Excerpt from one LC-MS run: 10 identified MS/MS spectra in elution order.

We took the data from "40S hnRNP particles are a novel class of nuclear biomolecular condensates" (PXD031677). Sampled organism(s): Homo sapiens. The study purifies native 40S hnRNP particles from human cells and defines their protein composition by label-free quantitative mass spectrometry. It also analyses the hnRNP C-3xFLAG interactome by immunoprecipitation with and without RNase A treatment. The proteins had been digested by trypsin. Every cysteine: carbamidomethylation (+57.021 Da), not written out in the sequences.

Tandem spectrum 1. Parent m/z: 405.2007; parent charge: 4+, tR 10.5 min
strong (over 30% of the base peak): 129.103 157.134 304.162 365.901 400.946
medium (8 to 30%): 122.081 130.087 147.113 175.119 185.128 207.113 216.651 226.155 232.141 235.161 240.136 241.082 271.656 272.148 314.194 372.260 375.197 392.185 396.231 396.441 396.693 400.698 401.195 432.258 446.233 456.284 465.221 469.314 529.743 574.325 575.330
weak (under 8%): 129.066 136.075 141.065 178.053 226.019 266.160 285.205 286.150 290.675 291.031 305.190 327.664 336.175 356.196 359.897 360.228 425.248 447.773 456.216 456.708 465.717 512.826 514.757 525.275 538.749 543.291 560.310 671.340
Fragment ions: 400.946 [prec-NH3⁴⁺]; 304.162 [y2]; 401.195 [y6-NH3²⁺]; 175.119 [y1]; 272.148 [y4-NH3²⁺]; 432.258 [y3]; 400.698 [b6²⁺]; 271.656 [b4²⁺]; 396.231 [b3-H2O]; 529.743 [b8²⁺]; 465.221 [b7²⁺]; 392.185 [b6-NH3²⁺]; 336.175 [b5²⁺]; 456.708 [b7-NH3²⁺]; 465.717 [y7-NH3²⁺]; 543.291 [y4-NH3]; 560.310 [y4]; 327.664 [b5-NH3²⁺]; 671.340 [b5]; 285.205 [b2]; 525.275 [b4-NH3]; 538.749 [y8²⁺]; 286.150 [y2-H2O]; 456.216 [b7-H2O²⁺]
Top candidate: RKEQEEEEQKER (0.99)
Order not shown by the fragments: R1-K2, E3-Q4

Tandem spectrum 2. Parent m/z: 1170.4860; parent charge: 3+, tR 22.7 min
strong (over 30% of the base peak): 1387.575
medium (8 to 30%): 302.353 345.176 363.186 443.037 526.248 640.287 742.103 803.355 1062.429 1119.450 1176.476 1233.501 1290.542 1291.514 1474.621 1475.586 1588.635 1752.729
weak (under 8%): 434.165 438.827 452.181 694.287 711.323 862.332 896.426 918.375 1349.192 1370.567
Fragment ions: 1387.575 [y14]; 1290.542 [y13]; 1474.621 [y15]; 803.355 [y6]; 1588.635 [y16]; 640.287 [y5]; 526.248 [y4]; 1176.476 [y11]; 1233.501 [y12]; 1119.450 [y10]; 1062.429 [y9]; 345.176 [y3-H2O]; 363.186 [y3]; 694.287 [y14²⁺]; 1370.567 [y14-NH3]; 711.323 [b6-NH3]; 918.375 [y7]
Top candidate: QKGYNHGQGSYSYSNSYNSPGGGGGSDYNYESK (0.90)
Order not shown by the fragments: Q1-Y17, G25-S26, E31-K33

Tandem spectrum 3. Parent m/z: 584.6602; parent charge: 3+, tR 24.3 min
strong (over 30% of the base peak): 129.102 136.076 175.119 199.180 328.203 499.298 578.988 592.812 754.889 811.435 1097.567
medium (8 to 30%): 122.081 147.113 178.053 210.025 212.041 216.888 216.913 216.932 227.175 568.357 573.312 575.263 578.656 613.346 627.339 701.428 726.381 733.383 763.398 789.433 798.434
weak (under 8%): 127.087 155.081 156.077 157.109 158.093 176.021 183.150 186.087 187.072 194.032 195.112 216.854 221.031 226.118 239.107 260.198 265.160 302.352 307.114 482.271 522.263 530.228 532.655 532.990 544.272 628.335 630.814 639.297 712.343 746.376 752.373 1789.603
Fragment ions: 754.889 [y14-NH3²⁺]; 328.203 [y6²⁺]; 199.180 [a2]; 499.298 [y5]; 592.812 [y11²⁺]; 578.988 [prec-NH3³⁺]; 1097.567 [b10]; 136.076 [imm(Y)]; 175.119 [y1]; 811.435 [y15-NH3²⁺]; 627.339 [b11²⁺]; 227.175 [b2]; 578.656 [prec-H2O³⁺]; 568.357 [b5]; 726.381 [y13-NH3²⁺]; 789.433 [b15²⁺]; 763.398 [y14²⁺]; 127.087 [internal-PG-CO]; 186.087 [internal-GQ]; 530.228 [internal-PGPYD]; 155.081 [internal-PG]; 157.109 [y1-H2O]; 482.271 [y5-NH3]; 158.093 [y1-NH3]
Top candidate: LLGQRPGPYDRPIGGR (0.90)
Order not shown by the fragments: G3-R5, P6-D10, P12-G15

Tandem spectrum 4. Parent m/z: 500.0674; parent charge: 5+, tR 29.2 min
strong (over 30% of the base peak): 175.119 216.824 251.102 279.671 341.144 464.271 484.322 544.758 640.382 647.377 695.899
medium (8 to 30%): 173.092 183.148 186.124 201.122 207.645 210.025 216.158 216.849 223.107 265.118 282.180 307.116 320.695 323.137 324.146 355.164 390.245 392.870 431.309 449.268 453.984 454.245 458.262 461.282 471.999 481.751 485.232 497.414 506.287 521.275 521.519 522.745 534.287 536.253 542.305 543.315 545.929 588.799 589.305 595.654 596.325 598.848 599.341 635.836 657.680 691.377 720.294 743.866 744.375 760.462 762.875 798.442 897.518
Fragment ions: 647.377 [y5]; 464.271 [y11³⁺]; 695.899 [y11²⁺]; 175.119 [y1]; 544.758 [b10-H2O²⁺]; 542.305 [y8²⁺]; 431.309 [y3]; 449.268 [y7²⁺]; 760.462 [y6]; 598.848 [y9²⁺]; 897.518 [y7]; 216.158 [y3²⁺]; 207.645 [y3-NH3²⁺]; 458.262 [internal-LTDK]
Top candidate: QGDVYRQGTTPPIWHLTDKKR (0.90)
Order not shown by the fragments: Q1-T10, T17-D18

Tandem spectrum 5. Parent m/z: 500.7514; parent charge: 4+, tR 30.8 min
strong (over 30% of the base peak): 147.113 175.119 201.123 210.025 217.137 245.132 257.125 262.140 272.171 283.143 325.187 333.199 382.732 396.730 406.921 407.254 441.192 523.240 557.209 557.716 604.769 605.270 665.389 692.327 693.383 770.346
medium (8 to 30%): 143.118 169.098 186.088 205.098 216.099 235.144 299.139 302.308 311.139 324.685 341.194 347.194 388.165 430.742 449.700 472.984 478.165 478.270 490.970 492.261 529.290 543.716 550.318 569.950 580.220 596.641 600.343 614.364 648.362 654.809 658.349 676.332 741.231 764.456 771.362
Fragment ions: 523.240 [y9²⁺]; 693.383 [b6]; 605.270 [y10²⁺ iso1]; 604.769 [y10²⁺]; 147.113 [y1]; 770.346 [y7]; 262.140 [y2]; 396.730 [b7²⁺]; 665.389 [a6]; 441.192 [y8-NH3²⁺]; 347.194 [b6²⁺]; 449.700 [y8²⁺]; 529.290 [b5-NH3]
Top candidate: KRGFGFVYFQNHDAADK (0.90)
Order not shown by the fragments: K1-F6, N11-A15

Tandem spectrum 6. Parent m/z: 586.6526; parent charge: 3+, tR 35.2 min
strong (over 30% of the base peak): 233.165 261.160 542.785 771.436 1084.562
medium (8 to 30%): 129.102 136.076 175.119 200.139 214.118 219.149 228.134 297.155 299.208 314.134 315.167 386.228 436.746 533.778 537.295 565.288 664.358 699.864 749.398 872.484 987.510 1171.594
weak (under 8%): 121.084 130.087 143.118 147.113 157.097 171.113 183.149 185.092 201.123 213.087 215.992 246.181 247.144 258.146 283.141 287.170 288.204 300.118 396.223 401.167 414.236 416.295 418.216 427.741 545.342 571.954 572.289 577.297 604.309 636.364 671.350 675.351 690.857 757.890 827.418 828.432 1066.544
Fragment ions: 233.165 [a2]; 1084.562 [b11]; 261.160 [b2]; 542.785 [y9²⁺]; 771.436 [b8]; 872.484 [y7]; 699.864 [y13²⁺]; 1171.594 [y10]; 228.134 [internal-GGL]; 219.149 [internal-FV-CO]; 315.167 [internal-GGLS]; 749.398 [y14²⁺]; 214.118 [internal-VGG]; 436.746 [y7²⁺]; 175.119 [y1]; 987.510 [b10]; 129.102 [internal-VG-CO]; 386.228 [y6²⁺]; 200.139 [y3-NH3²⁺]; 533.778 [y9-H2O²⁺]; 314.134 [internal-PDT]; 213.087 [internal-PD]; 416.295 [y3]; 157.097 [internal-VG]; 201.123 [internal-LS]; 577.297 [y10-H2O²⁺]; 545.342 [y4]; 258.146 [internal-EK]; 300.118 [internal-SPD]; 690.857 [y13-H2O²⁺]; 143.118 [internal-GL-CO]; 671.350 [y12²⁺]; 185.092 [internal-SP]; 288.204 [y2]; 247.144 [internal-FV]; 171.113 [internal-GL]; 1066.544 [b11-H2O]; 427.741 [y7-H2O²⁺]; 401.167 [internal-SPDT]
Top candidate: IFVGGLSPDTPEEKIR (0.99)
Order not shown by the fragments: I1-F2, G5-L6
Likely also present: RGFGFVYFQNHDAADKAAVVK/4 at m/z 585.80, with 147.113 [y1]; 246.181 [y2]; 418.216 [b4]; 565.288 [b5]; 664.358 [b6]; 827.418 [b7]

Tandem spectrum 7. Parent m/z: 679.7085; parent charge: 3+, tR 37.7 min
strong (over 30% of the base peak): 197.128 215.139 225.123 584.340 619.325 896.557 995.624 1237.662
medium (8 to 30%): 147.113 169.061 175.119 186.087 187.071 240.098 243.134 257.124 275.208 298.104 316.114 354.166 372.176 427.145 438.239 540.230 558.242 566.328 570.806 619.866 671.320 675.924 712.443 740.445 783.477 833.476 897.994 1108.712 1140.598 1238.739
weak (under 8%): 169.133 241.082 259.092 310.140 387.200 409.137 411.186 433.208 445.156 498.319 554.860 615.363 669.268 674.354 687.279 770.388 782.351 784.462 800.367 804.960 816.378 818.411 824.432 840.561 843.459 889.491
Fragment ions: 215.139 [a2]; 584.340 [y5]; 896.557 [y8]; 225.123 [b2-H2O]; 995.624 [y9]; 243.134 [b2]; 275.208 [y2]; 783.477 [y7]; 833.476 [y15²⁺]; 187.071 [internal-EG]; 897.994 [y16²⁺]; 712.443 [y6]; 316.114 [internal-EGE]; 740.445 [y13²⁺]; 298.104 [internal-EGE-H2O]; 675.924 [y12²⁺]; 354.166 [b3-H2O]; 1108.712 [y10]; 372.176 [b3]; 169.061 [internal-EG-H2O]; 147.113 [y1]; 566.328 [y5-H2O]; 540.230 [b5-H2O]; 558.242 [b5]; 445.156 [internal-EGEE]; 889.491 [y16-NH3²⁺]; 241.082 [internal-EE-H2O]; 804.960 [y14²⁺]; 554.860 [y10²⁺]; 259.092 [internal-EE]; 669.268 [b6-H2O]; 800.367 [b7]; 411.186 [b4-H2O]; 498.319 [y9²⁺]; 687.279 [b6]; 824.432 [b15²⁺]; 782.351 [b7-H2O]; 310.140 [internal-PPD]
Top candidate: EIEGEEIEIVLAKPPDKK (0.99)
Order not shown by the fragments: E1-I2

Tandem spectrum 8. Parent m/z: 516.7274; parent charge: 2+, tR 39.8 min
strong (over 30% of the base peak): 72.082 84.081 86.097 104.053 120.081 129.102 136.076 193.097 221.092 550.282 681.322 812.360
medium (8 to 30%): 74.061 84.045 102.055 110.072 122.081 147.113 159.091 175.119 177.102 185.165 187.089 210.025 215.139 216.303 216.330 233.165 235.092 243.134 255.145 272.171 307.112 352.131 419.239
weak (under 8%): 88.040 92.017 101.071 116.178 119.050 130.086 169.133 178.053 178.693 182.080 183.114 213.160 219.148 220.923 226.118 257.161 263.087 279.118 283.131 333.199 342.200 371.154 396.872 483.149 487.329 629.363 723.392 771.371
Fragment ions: 120.081 [imm(F)]; 193.097 [a2]; 104.053 [imm(M)]; 136.076 [imm(Y)]; 681.322 [y5]; 550.282 [y4]; 221.092 [b2]; 812.360 [y6]; 255.145 [y2-NH3]; 175.119 [y1]; 272.171 [y2]; 352.131 [b3]; 419.239 [y3]; 235.092 [internal-MM-CO]; 263.087 [internal-MM]; 279.118 [internal-MF]
Top candidate: GYMMMFPR (0.99)
Order not shown by the fragments: G1-Y2

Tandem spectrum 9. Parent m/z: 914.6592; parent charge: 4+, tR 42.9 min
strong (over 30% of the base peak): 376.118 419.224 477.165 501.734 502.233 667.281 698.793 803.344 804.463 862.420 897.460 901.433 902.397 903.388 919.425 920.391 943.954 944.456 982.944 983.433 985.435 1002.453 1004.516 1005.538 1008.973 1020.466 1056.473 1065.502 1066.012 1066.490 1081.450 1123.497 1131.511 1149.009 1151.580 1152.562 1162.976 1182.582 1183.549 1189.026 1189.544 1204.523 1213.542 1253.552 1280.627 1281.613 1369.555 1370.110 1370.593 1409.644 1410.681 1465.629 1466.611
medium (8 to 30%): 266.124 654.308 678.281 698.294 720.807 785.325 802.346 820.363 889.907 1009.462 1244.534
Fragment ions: 944.456 [y17²⁺ iso1]; 1066.012 [y19²⁺ iso1]; 943.954 [y17²⁺]; 419.224 [y4]; 502.233 [b10-NH3²⁺]; 1002.453 [b10-H2O]; 1065.502 [y19²⁺]; 902.397 [b9-NH3]; 919.425 [b9]; 803.344 [b8-NH3]; 862.420 [y16²⁺]; 1409.644 [y25-H2O²⁺]; 376.118 [internal-MED]; 477.165 [internal-TMED]; 1020.466 [b10]; 698.793 [b13²⁺ iso1]; 501.734 [b10-H2O²⁺]; 804.463 [y8]; 1280.627 [y12]; 901.433 [b9-H2O]; 1244.534 [y22-NH3²⁺]; 802.346 [b8-H2O]; 698.294 [b13²⁺]; 266.124 [b2]; 820.363 [b8]
Top candidate: QHPPADSSVTMEDMNEYSNIEEFAEGSKINASK (0.90)
Order not shown by the fragments: Q1-H2, P3-S8, M11-D13, N15-E16, S18-E21, E22-E25, G26-I29, N30-K33

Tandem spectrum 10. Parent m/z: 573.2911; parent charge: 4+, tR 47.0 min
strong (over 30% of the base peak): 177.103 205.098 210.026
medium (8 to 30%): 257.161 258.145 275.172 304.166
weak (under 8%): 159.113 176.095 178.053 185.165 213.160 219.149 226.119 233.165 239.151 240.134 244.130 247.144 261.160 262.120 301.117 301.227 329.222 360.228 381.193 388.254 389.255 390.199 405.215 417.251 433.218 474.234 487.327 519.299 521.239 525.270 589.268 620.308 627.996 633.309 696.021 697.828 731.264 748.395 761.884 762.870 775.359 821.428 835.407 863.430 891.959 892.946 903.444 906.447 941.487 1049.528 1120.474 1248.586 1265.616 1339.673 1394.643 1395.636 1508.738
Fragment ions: 177.103 [a2]; 205.098 [b2]; 258.145 [y2-NH3]; 304.166 [internal-GFV]; 275.172 [y2]; 257.161 [y2-H2O]; 863.430 [y7]; 835.407 [y14²⁺]; 521.239 [y4]; 620.308 [y5]; 262.120 [b3]; 761.884 [y13²⁺]; 891.959 [y15²⁺]; 219.149 [internal-FV-CO]; 185.165 [internal-VL-CO]; 213.160 [internal-VL]; 696.021 [y18³⁺]; 390.199 [y3]; 233.165 [internal-LF-CO]; 244.130 [internal-DK]; 1049.528 [y9]; 748.395 [y6]; 417.251 [internal-GFVL]; 697.828 [y12²⁺]; 389.255 [internal-LFK]; 627.996 [y16³⁺]; 247.144 [internal-FV]; 1265.616 [y11]; 941.487 [y16²⁺]; 762.870 [b14-H2O²⁺]; 1394.643 [y12]; 633.309 [y11²⁺]; 261.160 [internal-LF]; 1248.586 [y11-NH3]; 525.270 [y9²⁺]; 405.215 [internal-FKE]; 360.228 [internal-FVL]
Top candidate: GFGFVLFKESESVDKVMDQK (0.99)
Order not shown by the fragments: G1-F2, S10-E11, S12-V13, Q19-K20